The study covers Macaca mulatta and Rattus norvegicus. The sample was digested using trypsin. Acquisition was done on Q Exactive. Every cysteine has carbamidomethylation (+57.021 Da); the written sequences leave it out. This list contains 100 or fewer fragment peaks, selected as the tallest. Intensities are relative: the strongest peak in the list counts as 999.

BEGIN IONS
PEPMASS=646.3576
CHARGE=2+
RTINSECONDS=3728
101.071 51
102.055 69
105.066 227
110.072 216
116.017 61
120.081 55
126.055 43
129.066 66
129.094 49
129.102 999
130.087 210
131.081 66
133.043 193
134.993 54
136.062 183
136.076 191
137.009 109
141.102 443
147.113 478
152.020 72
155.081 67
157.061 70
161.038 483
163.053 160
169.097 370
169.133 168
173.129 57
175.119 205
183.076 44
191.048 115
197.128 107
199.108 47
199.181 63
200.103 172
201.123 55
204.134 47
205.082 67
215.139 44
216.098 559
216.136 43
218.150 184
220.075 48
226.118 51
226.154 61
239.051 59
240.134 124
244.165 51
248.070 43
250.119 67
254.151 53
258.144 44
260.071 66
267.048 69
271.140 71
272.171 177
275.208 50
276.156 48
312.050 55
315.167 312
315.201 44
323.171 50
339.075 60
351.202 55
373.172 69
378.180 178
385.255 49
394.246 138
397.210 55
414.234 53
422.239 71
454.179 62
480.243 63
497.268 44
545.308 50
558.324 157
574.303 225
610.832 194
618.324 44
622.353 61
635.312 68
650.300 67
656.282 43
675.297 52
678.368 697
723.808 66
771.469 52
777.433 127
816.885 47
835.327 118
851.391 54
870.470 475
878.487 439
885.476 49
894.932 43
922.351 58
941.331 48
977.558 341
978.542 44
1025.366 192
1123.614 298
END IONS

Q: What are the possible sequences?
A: TNVVTVPTAHPR (99%)

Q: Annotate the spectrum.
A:
110.072: imm. H
175.119: y(1)
216.098: b(2)
272.171: y(2)
315.167: b(3)
397.210: b(4)-NH3
414.234: b(4)
497.268: b(5)-H2O
678.368: y(6)
777.433: y(7)
878.487: y(8)
977.558: y(9)

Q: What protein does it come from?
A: Treacle ribosome biosis factor 1 (TCOF1, A0A5F8AIZ1, Macaca mulatta), residues 1221 to 1232 (not unique: other genes encoding it, 1).